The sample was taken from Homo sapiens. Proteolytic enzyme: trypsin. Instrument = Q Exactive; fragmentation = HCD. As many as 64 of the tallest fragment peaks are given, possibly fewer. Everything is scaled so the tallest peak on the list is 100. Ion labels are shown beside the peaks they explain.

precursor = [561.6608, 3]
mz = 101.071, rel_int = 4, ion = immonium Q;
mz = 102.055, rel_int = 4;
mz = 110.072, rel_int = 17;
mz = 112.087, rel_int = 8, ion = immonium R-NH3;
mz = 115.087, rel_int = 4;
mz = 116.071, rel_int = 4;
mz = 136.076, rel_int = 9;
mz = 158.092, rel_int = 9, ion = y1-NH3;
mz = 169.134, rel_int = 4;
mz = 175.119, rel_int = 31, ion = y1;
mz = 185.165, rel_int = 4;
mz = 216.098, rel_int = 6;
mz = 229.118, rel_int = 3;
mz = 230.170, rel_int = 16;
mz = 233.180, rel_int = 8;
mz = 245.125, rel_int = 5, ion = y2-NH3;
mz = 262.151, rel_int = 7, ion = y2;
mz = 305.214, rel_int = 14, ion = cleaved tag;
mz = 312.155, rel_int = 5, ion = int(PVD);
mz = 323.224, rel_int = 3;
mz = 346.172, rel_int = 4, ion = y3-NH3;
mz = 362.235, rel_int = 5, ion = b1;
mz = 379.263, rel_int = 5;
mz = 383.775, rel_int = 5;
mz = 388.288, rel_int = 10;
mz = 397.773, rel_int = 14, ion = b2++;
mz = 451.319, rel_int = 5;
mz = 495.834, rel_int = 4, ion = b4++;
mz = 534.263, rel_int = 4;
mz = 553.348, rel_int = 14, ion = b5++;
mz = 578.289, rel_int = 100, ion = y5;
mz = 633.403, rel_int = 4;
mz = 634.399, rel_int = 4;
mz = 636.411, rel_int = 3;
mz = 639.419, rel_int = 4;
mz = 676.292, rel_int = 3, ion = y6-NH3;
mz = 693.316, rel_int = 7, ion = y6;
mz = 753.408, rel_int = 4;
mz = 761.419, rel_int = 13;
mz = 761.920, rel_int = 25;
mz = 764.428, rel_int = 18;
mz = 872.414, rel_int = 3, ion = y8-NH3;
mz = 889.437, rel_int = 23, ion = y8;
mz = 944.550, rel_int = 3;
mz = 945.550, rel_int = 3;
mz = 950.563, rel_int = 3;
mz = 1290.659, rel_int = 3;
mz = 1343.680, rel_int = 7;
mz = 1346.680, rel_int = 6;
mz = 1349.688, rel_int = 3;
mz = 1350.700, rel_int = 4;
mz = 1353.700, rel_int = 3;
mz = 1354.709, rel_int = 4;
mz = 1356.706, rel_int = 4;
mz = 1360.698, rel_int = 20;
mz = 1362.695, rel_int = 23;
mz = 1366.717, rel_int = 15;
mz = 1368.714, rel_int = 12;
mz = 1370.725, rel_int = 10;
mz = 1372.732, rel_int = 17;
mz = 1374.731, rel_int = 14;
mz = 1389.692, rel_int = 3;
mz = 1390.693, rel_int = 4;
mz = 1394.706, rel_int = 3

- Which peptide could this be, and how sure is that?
  [TMTpro]-GK[TMTpro]PVDSQTSR [confident, 99%]

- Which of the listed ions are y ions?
  y1, y2, y5, y6 and y8.

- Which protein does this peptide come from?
  HBS1-like protein (HBS1L, Q9Y450), residues 144 to 153.

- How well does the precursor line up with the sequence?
  theoretical_mz=561.6609; error=-0.2 ppm.

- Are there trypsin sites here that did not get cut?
  None.